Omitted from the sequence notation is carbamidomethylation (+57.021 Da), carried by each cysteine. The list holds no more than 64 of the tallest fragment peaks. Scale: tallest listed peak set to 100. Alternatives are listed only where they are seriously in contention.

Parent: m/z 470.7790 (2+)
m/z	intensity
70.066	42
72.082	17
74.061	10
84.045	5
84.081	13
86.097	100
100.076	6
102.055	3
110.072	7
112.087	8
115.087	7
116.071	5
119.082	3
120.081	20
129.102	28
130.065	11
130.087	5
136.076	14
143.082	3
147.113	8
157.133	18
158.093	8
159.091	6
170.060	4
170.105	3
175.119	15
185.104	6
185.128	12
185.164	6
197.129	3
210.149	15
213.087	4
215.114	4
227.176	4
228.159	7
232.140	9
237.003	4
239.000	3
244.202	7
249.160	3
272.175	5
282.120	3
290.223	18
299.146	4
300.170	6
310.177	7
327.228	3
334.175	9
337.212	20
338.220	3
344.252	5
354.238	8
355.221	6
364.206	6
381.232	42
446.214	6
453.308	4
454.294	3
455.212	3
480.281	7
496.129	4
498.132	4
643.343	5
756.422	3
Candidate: LAIKGEPGR
ID confidence: 40%
Observed mass: 939.543 Da
Interpreted peaks:
* 175.119 = y1
* 232.140 = y2
* 643.343 = y6
* 756.422 = y7
* 185.128 = b2
* 355.221 = b7(2+)
* 158.093 = y1-NH3
* 215.114 = y2-NH3
* 157.133 = a2
* 70.066 = P immonium
* 84.045 = E-H2O immonium
* 84.081 = K-NH3 immonium
* 86.097 = L/I immonium
* 102.055 = E immonium
* 112.087 = R-NH3 immonium

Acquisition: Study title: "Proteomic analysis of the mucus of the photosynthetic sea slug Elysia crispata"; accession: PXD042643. Species of origin: Elysia crispata. Recorded for this sample: material: mucus; time: adult. Proteolytic enzyme: trypsin. Which instrument and fragmentation? Q Exactive and HCD.